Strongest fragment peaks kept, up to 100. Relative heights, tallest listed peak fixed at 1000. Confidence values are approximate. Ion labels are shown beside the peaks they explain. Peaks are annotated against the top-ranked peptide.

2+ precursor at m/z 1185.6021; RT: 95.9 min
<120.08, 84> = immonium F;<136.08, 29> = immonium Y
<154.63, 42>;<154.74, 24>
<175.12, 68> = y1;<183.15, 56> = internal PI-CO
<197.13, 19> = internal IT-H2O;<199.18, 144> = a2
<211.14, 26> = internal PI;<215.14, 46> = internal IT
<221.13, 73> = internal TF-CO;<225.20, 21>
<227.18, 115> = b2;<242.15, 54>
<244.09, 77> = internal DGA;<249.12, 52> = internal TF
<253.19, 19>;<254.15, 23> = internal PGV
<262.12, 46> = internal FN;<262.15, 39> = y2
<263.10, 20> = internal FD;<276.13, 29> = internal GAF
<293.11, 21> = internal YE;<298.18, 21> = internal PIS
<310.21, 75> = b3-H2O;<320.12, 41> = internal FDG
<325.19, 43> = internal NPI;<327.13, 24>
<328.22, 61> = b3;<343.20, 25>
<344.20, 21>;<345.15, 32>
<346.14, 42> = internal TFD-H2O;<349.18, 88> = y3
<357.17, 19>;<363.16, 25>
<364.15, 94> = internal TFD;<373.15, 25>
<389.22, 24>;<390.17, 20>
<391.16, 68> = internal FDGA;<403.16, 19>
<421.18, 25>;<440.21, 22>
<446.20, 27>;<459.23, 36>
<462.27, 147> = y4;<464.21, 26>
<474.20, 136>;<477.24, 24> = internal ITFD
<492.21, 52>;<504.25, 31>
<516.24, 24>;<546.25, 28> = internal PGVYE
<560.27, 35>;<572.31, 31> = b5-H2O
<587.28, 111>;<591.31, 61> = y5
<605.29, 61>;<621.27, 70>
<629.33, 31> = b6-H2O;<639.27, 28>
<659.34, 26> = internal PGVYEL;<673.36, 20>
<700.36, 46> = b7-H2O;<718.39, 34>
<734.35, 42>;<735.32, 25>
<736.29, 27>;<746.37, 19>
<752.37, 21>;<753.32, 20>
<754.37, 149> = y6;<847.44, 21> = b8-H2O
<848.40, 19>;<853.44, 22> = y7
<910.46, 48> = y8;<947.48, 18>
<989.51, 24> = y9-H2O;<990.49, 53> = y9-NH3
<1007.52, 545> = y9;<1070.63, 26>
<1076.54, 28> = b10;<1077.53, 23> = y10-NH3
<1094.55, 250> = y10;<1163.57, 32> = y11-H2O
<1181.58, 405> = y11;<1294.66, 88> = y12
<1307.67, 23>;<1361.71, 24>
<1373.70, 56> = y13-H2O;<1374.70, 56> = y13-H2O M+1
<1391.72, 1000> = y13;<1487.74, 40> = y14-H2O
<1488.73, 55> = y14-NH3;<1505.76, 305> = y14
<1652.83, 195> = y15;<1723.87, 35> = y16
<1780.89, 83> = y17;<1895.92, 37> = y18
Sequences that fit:
1) LITFDGAFNPISSPGVYELSSR, probability 0.99
Chemical formula: C108H164N26O34 | Explained intensity: 80% | Source protein: Mucin-2 (Fcgbpl1, E9PVG8) | Precursor neutral mass: 2369.190 Da | Specificity: one end was not made by the enzyme | Stretches of unproven order: none

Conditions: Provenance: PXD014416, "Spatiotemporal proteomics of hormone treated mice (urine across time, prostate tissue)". The sample was obtained from Mus musculus. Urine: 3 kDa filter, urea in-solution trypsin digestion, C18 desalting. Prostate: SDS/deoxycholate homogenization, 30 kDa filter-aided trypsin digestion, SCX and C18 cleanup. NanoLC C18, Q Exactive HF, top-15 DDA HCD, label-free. Sample details: material: prostate; treatment: untreated; time: 8 weeks. Proteins were proteolysed with trypsin. Fragmentation was done with HCD.